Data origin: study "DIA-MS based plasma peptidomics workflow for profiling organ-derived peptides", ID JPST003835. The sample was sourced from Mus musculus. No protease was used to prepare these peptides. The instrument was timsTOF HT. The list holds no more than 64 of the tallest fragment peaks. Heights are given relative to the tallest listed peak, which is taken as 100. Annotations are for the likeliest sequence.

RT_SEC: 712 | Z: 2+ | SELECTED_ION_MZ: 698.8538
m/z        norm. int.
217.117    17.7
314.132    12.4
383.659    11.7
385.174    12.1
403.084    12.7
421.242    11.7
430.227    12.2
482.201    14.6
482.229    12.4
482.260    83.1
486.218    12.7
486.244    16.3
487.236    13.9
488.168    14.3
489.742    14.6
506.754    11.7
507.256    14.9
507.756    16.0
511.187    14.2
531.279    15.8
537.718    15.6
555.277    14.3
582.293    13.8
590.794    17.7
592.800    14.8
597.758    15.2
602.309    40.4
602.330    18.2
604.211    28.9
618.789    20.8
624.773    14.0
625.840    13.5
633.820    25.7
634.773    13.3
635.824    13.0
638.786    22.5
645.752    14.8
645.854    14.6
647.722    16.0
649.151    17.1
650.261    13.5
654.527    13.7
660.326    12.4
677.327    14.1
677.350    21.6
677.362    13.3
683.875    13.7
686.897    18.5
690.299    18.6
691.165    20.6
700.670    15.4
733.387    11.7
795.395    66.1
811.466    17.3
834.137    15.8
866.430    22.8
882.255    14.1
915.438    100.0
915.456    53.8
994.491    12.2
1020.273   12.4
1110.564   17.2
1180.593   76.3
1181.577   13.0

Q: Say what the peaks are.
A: y2 (217.117); int PTD (314.132); int APTD (385.174); b4 (430.227); y5 (482.260); b10(2+) (506.754); b5 (531.279); b11(2+) (555.277); b12-NH3(2+) (582.293); b12(2+) (590.794); b6 (602.309); y8 (795.395); y9 (866.430); b9 (915.438); b10-H2O (994.491); b12 (1180.593)

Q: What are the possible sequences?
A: KETATAPTDPPAPT - firm

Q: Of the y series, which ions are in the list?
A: y2, y5, y8 and y9.

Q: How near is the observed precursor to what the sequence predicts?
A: Calculated m/z: 698.8514; error: +3.5 ppm.

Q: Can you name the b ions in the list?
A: b4, b5, b6, b9, b10, b11 and b12.